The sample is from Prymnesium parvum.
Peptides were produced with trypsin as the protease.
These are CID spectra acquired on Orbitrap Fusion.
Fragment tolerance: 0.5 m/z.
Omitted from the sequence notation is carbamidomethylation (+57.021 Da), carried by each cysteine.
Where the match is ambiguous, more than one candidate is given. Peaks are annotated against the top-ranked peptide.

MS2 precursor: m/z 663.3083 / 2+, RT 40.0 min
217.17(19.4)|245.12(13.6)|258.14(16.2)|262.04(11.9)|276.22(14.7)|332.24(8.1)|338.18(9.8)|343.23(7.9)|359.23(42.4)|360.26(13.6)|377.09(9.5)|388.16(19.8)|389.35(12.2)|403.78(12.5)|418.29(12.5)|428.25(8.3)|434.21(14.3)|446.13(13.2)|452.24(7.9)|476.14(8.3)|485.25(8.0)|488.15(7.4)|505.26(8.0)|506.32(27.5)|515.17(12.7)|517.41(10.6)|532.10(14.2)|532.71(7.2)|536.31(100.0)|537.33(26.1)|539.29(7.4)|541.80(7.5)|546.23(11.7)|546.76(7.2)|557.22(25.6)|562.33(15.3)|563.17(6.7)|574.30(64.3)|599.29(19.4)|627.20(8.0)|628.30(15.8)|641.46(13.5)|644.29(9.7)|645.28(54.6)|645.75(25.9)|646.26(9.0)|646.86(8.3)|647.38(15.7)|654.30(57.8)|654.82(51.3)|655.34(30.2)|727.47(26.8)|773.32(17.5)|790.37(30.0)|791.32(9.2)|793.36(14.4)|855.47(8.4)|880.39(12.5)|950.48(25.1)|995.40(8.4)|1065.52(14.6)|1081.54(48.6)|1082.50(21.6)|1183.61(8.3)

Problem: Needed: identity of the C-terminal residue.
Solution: R, arginine.

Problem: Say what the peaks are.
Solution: y2 +YR at 338.18 | y4 +PT at 536.31 | y6 +QE at 793.36 | y7 +S at 880.39 | y9 +SN at 1081.54 | b2 +ML at 245.12 | b3 +S at 332.24 | b4 +N at 446.13 | b7 +SQE at 790.37 | y5-H2O at 647.38 | b4-H2O at 428.25 | b5-H2O at 515.17 | b6-NH3 at 644.29 | b7-NH3 at 773.32 | a2 at 217.17 | a4 at 418.29 | a5 at 505.26 | precursor-H2O++ at 654.30 | y4 iso1 at 537.33 | b7 iso1 at 791.32 | y9 iso1 at 1082.50

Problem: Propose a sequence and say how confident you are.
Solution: MLSNSQEPTYR (99%)